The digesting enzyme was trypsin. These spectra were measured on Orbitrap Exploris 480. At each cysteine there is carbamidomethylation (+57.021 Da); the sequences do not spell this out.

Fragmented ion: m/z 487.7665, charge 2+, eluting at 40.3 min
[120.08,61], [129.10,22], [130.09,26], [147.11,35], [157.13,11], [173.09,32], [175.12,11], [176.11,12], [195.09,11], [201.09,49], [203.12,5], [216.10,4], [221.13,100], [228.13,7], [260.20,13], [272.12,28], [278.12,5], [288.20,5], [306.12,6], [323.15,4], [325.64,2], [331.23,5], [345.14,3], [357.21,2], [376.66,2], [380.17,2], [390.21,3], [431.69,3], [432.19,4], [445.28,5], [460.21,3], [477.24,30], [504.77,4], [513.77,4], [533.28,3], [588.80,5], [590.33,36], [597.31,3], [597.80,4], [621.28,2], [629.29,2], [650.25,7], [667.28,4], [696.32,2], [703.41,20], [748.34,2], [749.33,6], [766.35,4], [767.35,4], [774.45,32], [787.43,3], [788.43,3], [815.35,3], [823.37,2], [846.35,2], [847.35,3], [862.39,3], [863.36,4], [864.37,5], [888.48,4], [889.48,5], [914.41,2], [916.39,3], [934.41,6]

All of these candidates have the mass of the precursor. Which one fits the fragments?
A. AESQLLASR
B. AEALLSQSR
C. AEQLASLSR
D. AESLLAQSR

B
Matched fragment ions of the b and y series: 3 for A, 8 for B, 3 for C and 4 for D.

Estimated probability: 0.99
Ion assignments:
201.09: b(2)
590.33: y(5)
774.45: y(7)
173.09: a(2)
477.24: y(4)
272.12: b(3)
703.41: y(6)
175.12: y(1)
390.21: y(3)
460.21: y(4)-NH3